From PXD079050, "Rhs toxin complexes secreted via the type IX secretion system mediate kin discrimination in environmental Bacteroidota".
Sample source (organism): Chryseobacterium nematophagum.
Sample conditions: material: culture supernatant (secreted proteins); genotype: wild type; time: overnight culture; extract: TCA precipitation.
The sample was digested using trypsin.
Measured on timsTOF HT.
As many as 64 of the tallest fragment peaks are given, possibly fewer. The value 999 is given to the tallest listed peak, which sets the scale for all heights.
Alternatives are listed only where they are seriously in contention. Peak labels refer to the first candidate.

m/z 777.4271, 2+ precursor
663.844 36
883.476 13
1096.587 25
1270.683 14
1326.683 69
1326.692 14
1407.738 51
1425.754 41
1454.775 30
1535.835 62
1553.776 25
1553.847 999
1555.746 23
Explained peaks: 883.476 is y7, 1096.587 is y10 +GGV, 1326.683 is y12 +TE, 663.844 is y12^2, 1454.775 is y13 +K, 1270.683 is b12, 1407.738 is b13 +H, 1553.847 is p
Candidate: VKTEGGVGKDWLHK - fairly confident, 90%
PTMs: none
Formula: C70H112N20O20
Monoisotopic mass: 1552.8362 Da
Mass error: +2.2 ppm
Share of listed intensity explained: 88%
Bonds covered: 6 of 13
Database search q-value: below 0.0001